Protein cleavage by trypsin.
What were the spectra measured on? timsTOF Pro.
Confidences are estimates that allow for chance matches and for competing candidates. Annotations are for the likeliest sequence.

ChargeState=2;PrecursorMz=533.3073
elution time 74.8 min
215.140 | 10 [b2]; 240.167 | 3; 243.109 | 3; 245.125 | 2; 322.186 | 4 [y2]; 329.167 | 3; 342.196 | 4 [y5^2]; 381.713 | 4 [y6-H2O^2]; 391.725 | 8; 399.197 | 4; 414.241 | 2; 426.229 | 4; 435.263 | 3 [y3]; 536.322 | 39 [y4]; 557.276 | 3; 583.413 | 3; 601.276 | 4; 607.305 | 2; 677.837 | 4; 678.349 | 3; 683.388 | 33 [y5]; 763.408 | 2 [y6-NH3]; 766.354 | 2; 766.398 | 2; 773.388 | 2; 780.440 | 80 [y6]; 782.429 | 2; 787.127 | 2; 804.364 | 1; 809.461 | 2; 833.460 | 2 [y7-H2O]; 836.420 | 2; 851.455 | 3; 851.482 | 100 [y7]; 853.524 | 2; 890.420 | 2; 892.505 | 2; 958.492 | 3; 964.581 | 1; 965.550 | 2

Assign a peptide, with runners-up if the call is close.
TIAPFTIFR, 99%

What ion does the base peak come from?
The peak at m/z 851.482 is y7: the last 7 residues (APFTIFR), charge 1+.

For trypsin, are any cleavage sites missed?
None were missed.

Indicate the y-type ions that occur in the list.
y2, y3, y4, y5, y6 and y7.